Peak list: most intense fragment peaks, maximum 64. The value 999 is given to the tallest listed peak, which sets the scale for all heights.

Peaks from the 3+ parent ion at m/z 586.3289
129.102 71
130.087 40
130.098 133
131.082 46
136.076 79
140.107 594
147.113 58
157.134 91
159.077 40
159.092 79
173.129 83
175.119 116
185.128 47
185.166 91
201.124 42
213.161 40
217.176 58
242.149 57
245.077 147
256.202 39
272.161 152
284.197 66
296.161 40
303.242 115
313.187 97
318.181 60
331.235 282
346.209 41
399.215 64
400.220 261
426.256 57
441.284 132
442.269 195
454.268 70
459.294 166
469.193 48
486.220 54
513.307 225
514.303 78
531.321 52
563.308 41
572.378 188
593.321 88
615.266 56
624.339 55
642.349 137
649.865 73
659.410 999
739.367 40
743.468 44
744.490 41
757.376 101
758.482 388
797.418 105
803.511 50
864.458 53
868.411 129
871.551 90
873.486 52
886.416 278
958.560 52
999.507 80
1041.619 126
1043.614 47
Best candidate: SK[+56.0262]QLEDELVSLQK[+56.0262]K
Estimated probability: 0.75
Ions assigned: 129.102 (y1-H2O) | 130.087 (y1-NH3) | 147.113 (y1) | 173.129 (int SL-CO) | 185.166 (int LV-CO) | 201.124 (int SL) | 213.161 (int LV) | 242.149 (int QL) | 245.077 (int ED) | 272.161 (b2) | 313.187 (int K[+56.0262]Q) | 331.235 (y2) | 400.220 (b3) | 441.284 (y3-H2O) | 442.269 (y3-NH3) | 459.294 (y3) | 486.220 (int QLED) | 513.307 (b4) | 572.378 (y4) | 624.339 (b5-H2O) | 642.349 (b5) | 659.410 (y5) | 739.367 (b6-H2O) | 757.376 (b6) | 758.482 (y6) | 797.418 (b13-NH3++) | 868.411 (b7-H2O) | 886.416 (b7) | 999.507 (b8)

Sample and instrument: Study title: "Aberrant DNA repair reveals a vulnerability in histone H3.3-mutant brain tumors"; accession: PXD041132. Sample species: Homo sapiens. Conditions of this sample: strain: U2OS; material: cells (histone gel bands from total extract). The peptides come from proteins digested with trypsin. Instrument: Q Exactive HF (fragmentation by HCD).